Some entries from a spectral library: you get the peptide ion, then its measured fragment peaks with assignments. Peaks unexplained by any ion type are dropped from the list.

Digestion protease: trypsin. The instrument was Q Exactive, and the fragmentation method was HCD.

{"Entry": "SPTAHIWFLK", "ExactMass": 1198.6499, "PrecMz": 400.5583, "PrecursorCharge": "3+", "data": [[185.0920, 0.23, "b2"], [242.1864, 0.10, "y2-H2O"], [260.1976, 0.68, "y2"], [339.1664, 0.13, "b4-H2O"], [407.2656, 0.56, "y3"], [422.2492, 0.49, "y6^2"], [593.3447, 1.00, "y4"], [706.4368, 0.24, "y5"], [843.4860, 0.18, "y6"]]}
Probability: 99%